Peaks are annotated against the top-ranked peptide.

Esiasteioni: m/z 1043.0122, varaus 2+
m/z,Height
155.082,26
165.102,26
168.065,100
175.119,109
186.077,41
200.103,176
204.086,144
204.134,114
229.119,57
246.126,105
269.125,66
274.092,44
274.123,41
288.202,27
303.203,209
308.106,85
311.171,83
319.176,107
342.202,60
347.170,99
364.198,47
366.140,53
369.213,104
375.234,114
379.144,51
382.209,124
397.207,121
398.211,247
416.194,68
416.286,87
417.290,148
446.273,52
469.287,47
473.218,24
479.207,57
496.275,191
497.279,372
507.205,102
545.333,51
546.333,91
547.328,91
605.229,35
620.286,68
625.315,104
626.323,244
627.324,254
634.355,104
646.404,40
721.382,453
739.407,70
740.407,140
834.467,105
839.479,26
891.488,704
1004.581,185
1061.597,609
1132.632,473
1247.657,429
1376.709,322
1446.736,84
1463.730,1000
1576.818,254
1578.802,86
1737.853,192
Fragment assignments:
175.119,y1
375.234,y3
446.273,y4
1463.730,y13
891.488,b8
Candidates:
#1 [Gln->pyro-Glu]-QPRAWGVLWC[Carbamidomethyl]MAAEALSR, probability 90%
Mods: cyclisation to pyroglutamate on the N-terminus and carbamidomethylation on C10 | Formula: C93H141N27O24S2 | Backbone bonds with an ion: 5 of 17 | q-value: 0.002 | Protein match: Membrane-associated tyrosine- and threonine-specific cdc2-inhibitory kinase (PKMYT1, Q99640)

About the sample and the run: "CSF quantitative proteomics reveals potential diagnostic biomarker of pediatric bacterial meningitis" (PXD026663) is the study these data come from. Species of origin: Homo sapiens. The sample: material: cerebrospinal fluid. Proteins were subjected to digestion with trypsin. Spectra were acquired on Q Exactive. Fragment m/z values are singly charged equivalents where a charge could be assigned, and as recorded otherwise.